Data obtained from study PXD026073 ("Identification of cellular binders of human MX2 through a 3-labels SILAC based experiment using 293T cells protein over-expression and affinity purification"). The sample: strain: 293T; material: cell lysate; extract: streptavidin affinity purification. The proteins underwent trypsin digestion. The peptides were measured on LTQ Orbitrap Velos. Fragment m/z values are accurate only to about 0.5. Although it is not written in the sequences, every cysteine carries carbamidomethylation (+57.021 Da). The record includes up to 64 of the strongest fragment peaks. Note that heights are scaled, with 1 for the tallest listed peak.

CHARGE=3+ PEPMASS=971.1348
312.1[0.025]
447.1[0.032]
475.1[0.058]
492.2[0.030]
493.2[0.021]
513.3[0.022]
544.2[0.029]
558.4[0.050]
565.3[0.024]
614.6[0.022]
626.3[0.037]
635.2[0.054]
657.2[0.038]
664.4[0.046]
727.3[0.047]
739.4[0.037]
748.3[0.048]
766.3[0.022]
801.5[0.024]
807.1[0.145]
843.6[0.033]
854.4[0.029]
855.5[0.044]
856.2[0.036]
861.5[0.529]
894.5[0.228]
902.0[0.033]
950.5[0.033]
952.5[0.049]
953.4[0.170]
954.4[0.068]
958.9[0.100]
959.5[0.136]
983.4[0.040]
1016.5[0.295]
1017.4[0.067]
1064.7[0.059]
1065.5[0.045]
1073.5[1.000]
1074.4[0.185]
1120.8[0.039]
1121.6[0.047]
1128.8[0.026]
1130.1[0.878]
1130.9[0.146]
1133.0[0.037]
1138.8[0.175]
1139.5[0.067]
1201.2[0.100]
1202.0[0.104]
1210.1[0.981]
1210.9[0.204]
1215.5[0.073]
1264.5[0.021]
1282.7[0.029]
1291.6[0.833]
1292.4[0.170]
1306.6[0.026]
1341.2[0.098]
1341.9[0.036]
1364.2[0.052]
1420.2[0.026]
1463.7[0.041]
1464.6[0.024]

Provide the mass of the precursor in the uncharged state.
2910.383 Da, calculated as (m/z − 1.00728) × 3.

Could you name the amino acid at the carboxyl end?
Arginine, symbol R.

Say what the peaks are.
513.3 is y4 | 626.3 is y5 | 739.4 is y6 | 854.4 is y7 | 983.4 is y8 | 492.2 is y8++ | 558.4 is y9++ | 664.4 is y11++ | 959.5 is y16++ | 1016.5 is y17++ | 1073.5 is y18++ | 1130.1 is y19++ | 1210.1 is y20++ | 807.1 is y20+++ | 1291.6 is y21++ | 861.5 is y21+++ | 1341.2 is y22++ | 894.5 is y22+++ | 766.3 is b6 | 1201.2 is y20-H2O++ | 312.1 is b3-H2O | 475.1 is b4-H2O | 635.2 is b5-H2O

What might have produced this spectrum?
#1 ETVYCLNDDDETEVLK[Label:2H(4)]EDIIQGFR[Label:13C(6)] [confident]